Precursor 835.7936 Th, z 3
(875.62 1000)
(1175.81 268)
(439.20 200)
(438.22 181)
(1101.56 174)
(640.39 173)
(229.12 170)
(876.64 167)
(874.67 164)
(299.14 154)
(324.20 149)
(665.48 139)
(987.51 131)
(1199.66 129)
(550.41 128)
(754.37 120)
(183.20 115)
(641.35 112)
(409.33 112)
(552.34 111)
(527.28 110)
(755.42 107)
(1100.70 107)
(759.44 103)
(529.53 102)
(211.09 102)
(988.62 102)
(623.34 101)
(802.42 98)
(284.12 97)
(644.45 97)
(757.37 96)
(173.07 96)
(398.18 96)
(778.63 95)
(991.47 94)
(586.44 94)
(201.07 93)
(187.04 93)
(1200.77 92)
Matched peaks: 552.34 (y5+); 665.48 (y6+ +L); 778.63 (y7+ +I); 875.62 (y8+ +P); 1175.81 (y11+ +SNV); 229.12 (b2+ +VE); 527.28 (b5+ +LNA); 640.39 (b6+ +L); 987.51 (b9+ +MTD); 211.09 (b2-H2O+); 324.20 (b3-H2O+); 623.34 (b6-NH3+); 754.37 (b7-NH3+); 757.37 (b14-H2O++); 201.07 (a2+); 438.22 (b4-H2O+ or y8++); 439.20 (y4+ or b4-NH3+); 876.64 (y8+ isotope); 988.62 (b9+ isotope)
Top hit: VELNALMTDETISNVPILILGNK[Label:13C(6)15N(2)] [99%]
Modified residues: a heavy SILAC label on K23 | Molecular formula: C104[13C]6H189N25[15N]2O36S | Precursor error: -2.5 ppm | Bond coverage: 9 of 22 | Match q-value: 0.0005 | Protein: Small COPII coat GTPase SAR1A (SAR1A, Q9NR31) | Measured neutral mass: 2504.359 Da

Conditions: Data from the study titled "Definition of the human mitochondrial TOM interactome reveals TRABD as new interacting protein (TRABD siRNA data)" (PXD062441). The sample was prepared from Homo sapiens. Sample conditions: strain: HEK293 Flp-In T-REx; material: whole cell lysate; medium: SILAC DMEM high glucose with 10% dialyzed FBS; time: 72 h after siRNA transfection; silac mix: TRABD siRNA versus non-targeting siRNA. Proteolysis was carried out with trypsin. Fragment spectra were generated by HCD and measured on Orbitrap Ascend. Fragment m/z values are accurate only to about 0.5.